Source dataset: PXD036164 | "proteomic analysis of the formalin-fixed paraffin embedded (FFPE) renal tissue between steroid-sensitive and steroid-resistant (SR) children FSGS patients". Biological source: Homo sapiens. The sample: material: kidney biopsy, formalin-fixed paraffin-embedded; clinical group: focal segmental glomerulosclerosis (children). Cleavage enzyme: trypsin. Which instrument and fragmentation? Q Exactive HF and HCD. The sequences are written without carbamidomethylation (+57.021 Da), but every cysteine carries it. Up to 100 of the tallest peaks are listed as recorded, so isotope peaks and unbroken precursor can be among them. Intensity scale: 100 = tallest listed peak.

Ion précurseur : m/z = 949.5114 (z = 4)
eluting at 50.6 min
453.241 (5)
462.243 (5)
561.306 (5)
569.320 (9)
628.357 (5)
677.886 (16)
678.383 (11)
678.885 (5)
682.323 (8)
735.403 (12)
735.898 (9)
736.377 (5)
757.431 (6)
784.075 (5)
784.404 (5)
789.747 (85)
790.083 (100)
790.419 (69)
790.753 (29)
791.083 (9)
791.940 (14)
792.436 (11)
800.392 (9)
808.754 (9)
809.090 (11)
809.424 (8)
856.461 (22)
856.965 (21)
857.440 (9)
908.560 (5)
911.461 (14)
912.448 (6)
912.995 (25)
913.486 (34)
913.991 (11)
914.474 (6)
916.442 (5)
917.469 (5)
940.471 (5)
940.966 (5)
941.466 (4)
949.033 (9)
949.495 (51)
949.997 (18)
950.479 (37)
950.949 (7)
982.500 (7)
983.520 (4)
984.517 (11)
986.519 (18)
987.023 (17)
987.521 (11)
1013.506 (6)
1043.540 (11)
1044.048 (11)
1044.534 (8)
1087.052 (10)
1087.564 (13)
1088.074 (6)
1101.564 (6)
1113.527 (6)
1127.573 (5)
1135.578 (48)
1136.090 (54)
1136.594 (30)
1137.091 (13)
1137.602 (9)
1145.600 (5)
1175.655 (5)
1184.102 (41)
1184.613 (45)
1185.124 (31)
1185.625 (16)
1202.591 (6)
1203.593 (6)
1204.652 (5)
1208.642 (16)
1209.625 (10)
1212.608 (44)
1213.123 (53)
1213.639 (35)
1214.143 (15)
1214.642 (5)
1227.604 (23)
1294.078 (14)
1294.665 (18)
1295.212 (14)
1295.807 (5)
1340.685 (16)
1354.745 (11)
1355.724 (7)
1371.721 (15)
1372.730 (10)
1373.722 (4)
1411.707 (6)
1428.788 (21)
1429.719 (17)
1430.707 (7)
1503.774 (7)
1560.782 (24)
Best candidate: LITKPQNLNDAYGPPSNFLEID(me)VSNPQTVGVGR(me)GR 65% or LITKPQNLNDAYGPPSNFLEID(me)VSNPQTVGVGRGR(me) 5% or LITKPQNLNDAYGPPSNFLEIDVSNPQTVGVGR(me)GR(me) 5%
Identified fragments (top candidate):
- y22+++ isotope, 790.083
- y22+++, 789.747
- y22+++ 2nd isotope, 790.419
- y21++ isotope, 1136.090
- precursor++++, 949.495
- y21++, 1135.578
- y22++ isotope, 1184.613
- y23++, 1212.608
- y22++, 1184.102
- y22++ 2nd isotope, 1185.124
- y21++ 2nd isotope, 1136.594
- y22+++ 3rd isotope, 790.753
- y17++, 912.995
- y16++, 856.461
- y16++ isotope, 856.965
- y18++, 986.519
- y18++ isotope, 987.023
- y22++ 3rd isotope, 1185.625
- b11+, 1208.642
- b12+, 1371.721
- y15++, 791.940
- y21++ 3rd isotope, 1137.091
- y14++, 735.403
- y23+++ isotope, 809.090
- y19++, 1043.540
- y15++ isotope, 792.436
- y19++ isotope, 1044.048
- y18++ 2nd isotope, 987.521
- b12+ isotope, 1372.730
- y20++, 1087.052
- y14++ isotope, 735.898
- y23+++, 808.754
- b10++, 569.320
- y23+++ 2nd isotope, 809.424
- b17++, 912.448
- b13-NH3+, 1411.707
- b8+, 908.560
- internal PQNL, 453.241
- b12+ 2nd isotope, 1373.722